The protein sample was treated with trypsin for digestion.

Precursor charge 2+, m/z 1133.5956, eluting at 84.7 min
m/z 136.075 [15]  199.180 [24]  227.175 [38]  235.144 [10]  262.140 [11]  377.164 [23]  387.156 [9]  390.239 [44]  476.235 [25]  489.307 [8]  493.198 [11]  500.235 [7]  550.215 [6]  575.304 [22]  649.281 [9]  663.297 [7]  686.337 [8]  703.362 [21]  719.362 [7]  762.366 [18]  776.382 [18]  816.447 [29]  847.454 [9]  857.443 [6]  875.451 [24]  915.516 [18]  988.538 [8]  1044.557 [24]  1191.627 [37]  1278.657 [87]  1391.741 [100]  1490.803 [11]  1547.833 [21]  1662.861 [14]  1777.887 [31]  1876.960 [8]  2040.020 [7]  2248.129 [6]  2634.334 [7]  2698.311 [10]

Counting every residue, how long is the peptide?
20 residues.

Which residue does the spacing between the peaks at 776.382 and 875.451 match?
Between the peaks lies a gap of 99.069, matching valine (V), for which the residue mass is 99.068.

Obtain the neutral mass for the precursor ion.
2265.177 Da; that is (m/z − 1.00728) times 2.

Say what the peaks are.
mz,ion
262.140,y2 +DK
377.164,y3 +D
476.235,y4 +V
575.304,y5 +V
703.362,y6 +Q
816.447,y7 +L
915.516,y8 +V
1044.557,y9 +E
1191.627,y10 +F
1278.657,y11 +S
1391.741,y12 +L
1490.803,y13 +V
1547.833,y14 +G
1662.861,y15 +D
1777.887,y16 +D
1876.960,y17 +V
2040.020,y18 +Y
227.175,b2 +II
390.239,b3 +Y
489.307,b4 +V
719.362,b6 +DD
776.382,b7 +G
875.451,b8 +V
988.538,b9 +L
686.337,y6-NH3
857.443,b8-H2O
199.180,a2
847.454,a8
136.075,immonium Y

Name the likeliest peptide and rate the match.
IIYVDDGVLSFEVLQVVDDK
ID confidence: 0.99